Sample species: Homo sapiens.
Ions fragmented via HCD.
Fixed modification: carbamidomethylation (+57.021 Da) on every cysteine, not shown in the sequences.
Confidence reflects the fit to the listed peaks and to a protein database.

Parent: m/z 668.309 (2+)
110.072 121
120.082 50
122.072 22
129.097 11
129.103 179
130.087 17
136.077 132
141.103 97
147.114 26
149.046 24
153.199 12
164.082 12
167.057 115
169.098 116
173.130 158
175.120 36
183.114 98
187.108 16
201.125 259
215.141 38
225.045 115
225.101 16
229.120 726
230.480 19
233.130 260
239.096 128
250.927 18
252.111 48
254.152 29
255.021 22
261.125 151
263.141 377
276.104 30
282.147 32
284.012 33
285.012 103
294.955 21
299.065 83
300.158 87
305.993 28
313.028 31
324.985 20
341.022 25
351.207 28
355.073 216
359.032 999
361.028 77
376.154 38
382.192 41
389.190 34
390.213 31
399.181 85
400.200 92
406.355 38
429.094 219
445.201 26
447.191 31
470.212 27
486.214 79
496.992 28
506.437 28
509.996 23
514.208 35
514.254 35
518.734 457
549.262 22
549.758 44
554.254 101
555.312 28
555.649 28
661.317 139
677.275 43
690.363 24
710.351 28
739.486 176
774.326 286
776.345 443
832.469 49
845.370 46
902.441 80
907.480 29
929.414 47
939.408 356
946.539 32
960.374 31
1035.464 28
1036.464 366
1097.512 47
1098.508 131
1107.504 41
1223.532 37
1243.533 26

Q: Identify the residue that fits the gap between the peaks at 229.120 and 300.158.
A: The step is 71.038; alanine (A) has residue mass 71.037 and matches it.

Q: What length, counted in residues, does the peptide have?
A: Residues: 11.

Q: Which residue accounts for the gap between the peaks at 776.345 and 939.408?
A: The residue matching the gap of 163.063 is tyrosine (Y), residue mass 163.063.

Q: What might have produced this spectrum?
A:
* LDAPYN[Deamidated]FNHPF (98%)

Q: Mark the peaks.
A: immonium H at 110.072, immonium F at 120.082, immonium Y at 136.077, int(AP-CO) at 141.103, int(AP) at 169.098, a2 at 201.125, b2 at 229.120, int(PY-CO) at 233.130, int(NH) at 252.111, int(PY) at 261.125, y2 at 263.141, b3-H2O at 282.147, b3 at 300.158, int(PYN[Deamidated]) at 376.154, y3-H2O at 382.192, int(FNH) at 399.181, y3 at 400.200, int(DAPY) at 447.191, y7++ at 470.212, int(N[Deamidated]FNH) at 514.208, y8++ at 518.734, y9++ at 554.254, y5 at 661.317, int(PYN[Deamidated]FNH) at 774.326, y6 at 776.345, y7 at 939.408, y8 at 1036.464, y9 at 1107.504